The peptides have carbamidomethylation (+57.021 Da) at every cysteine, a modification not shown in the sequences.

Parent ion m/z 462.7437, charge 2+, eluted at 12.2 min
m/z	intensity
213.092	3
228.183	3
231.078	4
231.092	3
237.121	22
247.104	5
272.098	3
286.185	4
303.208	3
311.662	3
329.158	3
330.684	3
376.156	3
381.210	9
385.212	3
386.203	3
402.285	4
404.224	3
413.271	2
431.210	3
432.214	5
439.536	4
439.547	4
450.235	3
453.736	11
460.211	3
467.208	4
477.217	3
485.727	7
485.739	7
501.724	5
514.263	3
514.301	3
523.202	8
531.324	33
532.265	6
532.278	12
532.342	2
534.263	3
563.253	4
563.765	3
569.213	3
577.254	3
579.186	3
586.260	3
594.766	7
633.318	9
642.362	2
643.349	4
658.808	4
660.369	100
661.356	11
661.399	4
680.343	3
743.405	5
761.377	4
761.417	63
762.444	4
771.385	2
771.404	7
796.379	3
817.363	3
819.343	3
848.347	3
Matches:
* YTEEVRK | 99%
Modifications: none
Molecular formula: C40H65N11O14
Theoretical neutral mass: 923.4712 Da
Intensity explained: 60%
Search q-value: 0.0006
Protein match: FAD-binding PCMH-type domain-containing protein (NEF87_004856, A0ABY6I174)
Protein's organism: Candidatus Lokiarchaeum
Observed mass: 923.473 Da
Order not shown by the fragments: R6-K7
Annotation: y5 at 660.37, y6 at 761.42, y4 at 531.32, a2 at 237.12, p-H2O^2+ at 453.74, y6^2+ at 381.21, b4 at 523.20, y6-H2O at 743.41, b2-H2O at 247.10, y5-NH3 at 643.35, y2-NH3 at 286.19, y3 at 402.29, y5^2+ at 330.68, int. EEVR at 514.26, y4-NH3 at 514.30, y2 at 303.21, b3-H2O at 376.16, y5-H2O at 642.36

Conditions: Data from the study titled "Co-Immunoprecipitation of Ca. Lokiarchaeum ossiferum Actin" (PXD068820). Organism: Candidatus Lokiarchaeum ossiferum. The study asks which proteins interact with the archaeal actin homologue (Lokiactin) in the Asgard archaeon Candidatus Lokiarchaeum ossiferum, as part of work on actin-dependent protrusion dynamics and crawling motility. Formaldehyde-crosslinked enrichment cultures were lysed, and Lokiactin complexes were immunoprecipitated with an anti-Lokiactin antibody, with IgG beads as the negative control, in replicate pull-downs. The proteins were cleaved with trypsin. Tandem mass spectra were obtained on timsTOF HT.